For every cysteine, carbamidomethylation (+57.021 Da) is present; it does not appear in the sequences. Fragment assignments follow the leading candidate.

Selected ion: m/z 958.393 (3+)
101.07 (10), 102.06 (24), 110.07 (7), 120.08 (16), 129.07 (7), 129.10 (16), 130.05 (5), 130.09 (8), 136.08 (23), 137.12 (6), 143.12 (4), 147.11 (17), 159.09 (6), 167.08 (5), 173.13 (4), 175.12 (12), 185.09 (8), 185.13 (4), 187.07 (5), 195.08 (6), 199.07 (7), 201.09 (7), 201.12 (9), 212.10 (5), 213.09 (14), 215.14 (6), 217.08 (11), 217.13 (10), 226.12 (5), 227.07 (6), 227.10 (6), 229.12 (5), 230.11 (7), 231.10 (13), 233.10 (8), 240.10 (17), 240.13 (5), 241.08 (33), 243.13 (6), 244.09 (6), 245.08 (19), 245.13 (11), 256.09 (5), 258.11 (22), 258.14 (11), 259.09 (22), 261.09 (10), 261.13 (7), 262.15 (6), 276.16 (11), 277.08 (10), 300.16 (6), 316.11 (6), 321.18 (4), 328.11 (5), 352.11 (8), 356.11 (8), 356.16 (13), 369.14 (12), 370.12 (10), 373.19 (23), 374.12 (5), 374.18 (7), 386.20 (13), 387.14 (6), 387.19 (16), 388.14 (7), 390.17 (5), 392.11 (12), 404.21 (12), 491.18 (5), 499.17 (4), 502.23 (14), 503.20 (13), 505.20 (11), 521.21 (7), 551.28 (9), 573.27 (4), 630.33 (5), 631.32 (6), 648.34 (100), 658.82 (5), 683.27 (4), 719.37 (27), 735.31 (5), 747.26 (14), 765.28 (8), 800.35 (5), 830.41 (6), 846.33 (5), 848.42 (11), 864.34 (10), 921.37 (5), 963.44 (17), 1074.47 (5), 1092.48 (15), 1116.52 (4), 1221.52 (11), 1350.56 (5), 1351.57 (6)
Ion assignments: y1 +K 147.11, y2 +E 276.16, y3 +Q 404.21, y4 +F 551.28, y5 +P 648.34, y6 +A 719.37, y7 +E 848.42, y8 +D 963.44, y9 +E 1092.48, y10 +E 1221.52, y11 +E 1350.56, b2 +EM 261.09, b3 +L 374.18, b4 +M[Oxidation] 521.21, b6 +ED 765.28, b7 +V 864.34, b8 +G 921.37, y1-18 129.10, y1-17 130.09, y2-18 258.14, y3-18 386.20, y3-17 387.19, y5-18 630.33, y7-18 830.41, y9-18 1074.47, b3-18 356.16, b4-18 503.20, b6-18 747.26, b7-64 800.35, b7-18 846.33, a1 102.06, a2 233.10, internal-SE-18 199.07, internal-EA 201.09, internal-SE 217.08, internal-PF-28 217.13, internal-ED-18 227.07, internal-EQ-28 230.11, internal-EE-28 231.10, internal-EQ-18 240.10, internal-EE-18 241.08, internal-ED 245.08, internal-PF 245.13, internal-EQ 258.11, internal-EE 259.09, internal-LM[Oxidation] 261.13, internal-M[Oxidation]E 277.08, internal-DEA 316.11, internal-EED-18 356.11, internal-EEE-18 370.12, internal-PFQ 373.19, internal-EED 374.12, internal-EEE 388.14, internal-LM[Oxidation]E 390.17, internal-M[Oxidation]ED 392.11, internal-M[Oxidation]EDV 491.18, internal-PFQE 502.23, internal-LM[Oxidation]ED 505.20, imm Q 101.07, imm F 120.08, y11 13C 1351.57
Candidate: EMLM[Oxidation]EDVGSEEEQEEEDEAPFQEK (90%); alternatively EM[Oxidation]LMEDVGSEEEQEEEDEAPFQEK (5%)
Elemental formula: C117H177N27O53S2
Backbone bonds with an ion: 17 of 23
Taxon: Homo sapiens
Residues whose order the peaks leave open: E1-M2, E5-D6, S9-Q13

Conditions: The origin of the sample is Homo sapiens. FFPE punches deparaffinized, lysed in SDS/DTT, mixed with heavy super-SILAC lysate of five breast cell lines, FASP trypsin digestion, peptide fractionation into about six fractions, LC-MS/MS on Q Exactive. Recorded for this sample: material: breast tumour tissue (FFPE) spiked with super-SILAC mix. The protease here was trypsin. Fragmentation = HCD.